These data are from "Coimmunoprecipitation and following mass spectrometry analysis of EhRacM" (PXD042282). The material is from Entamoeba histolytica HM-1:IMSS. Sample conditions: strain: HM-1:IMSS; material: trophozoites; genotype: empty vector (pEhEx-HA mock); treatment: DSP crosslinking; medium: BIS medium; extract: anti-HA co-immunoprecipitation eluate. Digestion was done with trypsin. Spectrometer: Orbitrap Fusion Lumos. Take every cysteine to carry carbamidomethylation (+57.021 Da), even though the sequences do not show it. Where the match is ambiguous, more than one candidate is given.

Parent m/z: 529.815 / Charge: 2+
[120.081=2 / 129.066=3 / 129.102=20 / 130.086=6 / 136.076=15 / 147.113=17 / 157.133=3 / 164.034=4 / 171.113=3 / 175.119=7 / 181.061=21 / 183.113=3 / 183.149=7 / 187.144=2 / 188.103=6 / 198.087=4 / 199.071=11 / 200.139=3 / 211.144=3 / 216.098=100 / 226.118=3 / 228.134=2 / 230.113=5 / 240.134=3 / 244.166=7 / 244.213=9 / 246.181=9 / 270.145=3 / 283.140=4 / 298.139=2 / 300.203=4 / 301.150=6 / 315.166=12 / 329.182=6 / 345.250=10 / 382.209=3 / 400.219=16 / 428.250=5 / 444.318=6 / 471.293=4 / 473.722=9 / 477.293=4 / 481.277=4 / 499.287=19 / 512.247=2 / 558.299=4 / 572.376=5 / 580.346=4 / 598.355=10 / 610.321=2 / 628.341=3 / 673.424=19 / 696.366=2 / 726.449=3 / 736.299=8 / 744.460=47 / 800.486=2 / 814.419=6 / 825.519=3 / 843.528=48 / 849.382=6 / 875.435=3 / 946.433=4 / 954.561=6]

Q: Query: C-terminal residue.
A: Lysine, symbol K.

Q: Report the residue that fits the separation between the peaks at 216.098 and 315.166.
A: The distance between the peaks is 99.068, which fits the residue mass of valine (V), 99.068.

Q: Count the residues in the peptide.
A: The peptide is 10 residues long.

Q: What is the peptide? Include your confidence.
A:
- SQVATQVVVK - 0.99

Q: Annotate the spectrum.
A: 147.113 y1, 246.181 y2, 345.250 y3, 444.318 y4, 572.376 y5, 673.424 y6, 744.460 y7, 843.528 y8, 216.098 b2, 315.166 b3, 129.102 y1-H2O, 130.086 y1-NH3, 726.449 y7-H2O, 825.519 y8-H2O, 954.561 y9-NH3, 477.293 y9-H2O²⁺, 198.087 b2-H2O, 199.071 b2-NH3, 298.139 b3-NH3, 696.366 b7-H2O, 188.103 a2, 171.113 internal VA, 200.139 internal QV-CO, 228.134 internal QV, 230.113 internal TQ, 283.140 internal ATQ-H2O, 301.150 internal ATQ, 329.182 internal TQV, 400.219 internal QVAT, 428.250 internal TQVV